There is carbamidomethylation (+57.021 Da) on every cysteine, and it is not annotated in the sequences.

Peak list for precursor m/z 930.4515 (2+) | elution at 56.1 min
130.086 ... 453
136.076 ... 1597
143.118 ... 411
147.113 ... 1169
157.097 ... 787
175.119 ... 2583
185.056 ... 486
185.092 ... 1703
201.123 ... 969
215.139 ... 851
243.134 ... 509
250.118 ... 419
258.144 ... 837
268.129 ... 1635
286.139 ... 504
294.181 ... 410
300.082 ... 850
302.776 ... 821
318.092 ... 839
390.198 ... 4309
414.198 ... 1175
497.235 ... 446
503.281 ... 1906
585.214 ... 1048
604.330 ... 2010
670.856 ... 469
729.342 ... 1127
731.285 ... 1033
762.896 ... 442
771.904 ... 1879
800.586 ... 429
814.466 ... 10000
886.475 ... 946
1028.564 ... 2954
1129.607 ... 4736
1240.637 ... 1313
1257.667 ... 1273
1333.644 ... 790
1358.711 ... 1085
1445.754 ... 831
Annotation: 147.113 -> y1 +K, 390.198 -> y4 +GGE, 503.281 -> y5 +I, 604.330 -> y6 +T, 814.466 -> y8 +PL, 1028.564 -> y10 +VD, 1129.607 -> y11 +T, 1257.667 -> y12 +Q, 1358.711 -> y13 +T, 1445.754 -> y14 +S, 771.904 -> y15²⁺ +P, 318.092 -> b3 +DSD, 731.285 -> b7, 130.086 -> y1-NH3, 258.144 -> y2-H2O, 1240.637 -> y12-NH3, 670.856 -> y13-H2O²⁺, 762.896 -> y15-H2O²⁺, 185.056 -> b2-H2O, 300.082 -> b3-H2O, 585.214 -> b6-H2O, 157.097 -> int(PS-CO), 185.092 -> int(PS), 201.123 -> int(TV), 215.139 -> int(LT), 268.129 -> int(PST-H2O), 286.139 -> int(PST), 414.198 -> int(PSTQ)
Peptide call: DSDPSTQTVDPLTIGGEK [99%]
Elemental formula: C77H126N20O33
Backbone bonds with an ion: 11 of 17
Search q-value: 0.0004
Observed mass: 1858.888 Da

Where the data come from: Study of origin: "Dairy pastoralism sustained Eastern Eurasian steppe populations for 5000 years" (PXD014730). Experimental condition: organism: Homo sapiens (ancient); material: dental calculus; extract: demineralized, SP3 protein extraction. Proteins were digested with trypsin. Which instrument? Q Exactive.